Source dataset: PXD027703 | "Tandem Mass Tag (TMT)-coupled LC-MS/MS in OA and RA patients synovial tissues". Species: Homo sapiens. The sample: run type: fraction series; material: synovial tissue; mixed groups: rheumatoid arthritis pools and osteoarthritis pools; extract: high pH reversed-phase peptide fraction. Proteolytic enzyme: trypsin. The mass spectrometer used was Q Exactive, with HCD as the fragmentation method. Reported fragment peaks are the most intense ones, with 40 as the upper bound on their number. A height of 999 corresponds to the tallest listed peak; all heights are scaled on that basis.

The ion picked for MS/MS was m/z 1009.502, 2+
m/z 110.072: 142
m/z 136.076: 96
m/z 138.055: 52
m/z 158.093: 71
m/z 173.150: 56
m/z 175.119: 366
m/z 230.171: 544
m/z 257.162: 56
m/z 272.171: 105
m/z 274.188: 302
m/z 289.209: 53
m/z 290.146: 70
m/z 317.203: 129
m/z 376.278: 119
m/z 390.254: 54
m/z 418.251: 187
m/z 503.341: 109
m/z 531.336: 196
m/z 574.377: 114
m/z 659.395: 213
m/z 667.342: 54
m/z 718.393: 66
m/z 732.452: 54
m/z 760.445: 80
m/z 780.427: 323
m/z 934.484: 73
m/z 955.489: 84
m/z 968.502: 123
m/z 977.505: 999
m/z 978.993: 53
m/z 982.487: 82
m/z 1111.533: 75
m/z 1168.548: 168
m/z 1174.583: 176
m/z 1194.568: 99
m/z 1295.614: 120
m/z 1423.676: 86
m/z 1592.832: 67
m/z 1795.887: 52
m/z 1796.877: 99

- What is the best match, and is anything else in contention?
  1. [TMT6plex]-STLQTM[Oxidation]ESDIYTEVR (99%)

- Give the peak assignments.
  m/z 175.119: y1
m/z 274.188: y2
m/z 667.342: y5
m/z 780.427: y6
m/z 982.487: y8
m/z 1111.533: y9
m/z 317.203: b1
m/z 418.251: b2
m/z 531.336: b3
m/z 659.395: b4
m/z 760.445: b5
m/z 158.093: y1-NH3
m/z 257.162: y2-NH3
m/z 1194.568: y10-CH4SO
m/z 1295.614: y11-CH4SO
m/z 1423.676: y12-CH4SO
m/z 1174.583: b9-CH4SO
m/z 289.209: a1
m/z 390.254: a2
m/z 503.341: a3
m/z 732.452: a5
m/z 977.505: parent-CH4SO++
m/z 136.076: Imm-Y
m/z 230.171: cleaved tag

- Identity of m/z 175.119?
  m/z 175.119 is assigned as y1, that is, the last residue (R), charge 1+.

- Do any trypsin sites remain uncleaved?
  No missed sites.

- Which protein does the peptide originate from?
  Cytoskeleton-associated protein 4 (CKAP4, Q07065), residues 312 to 326.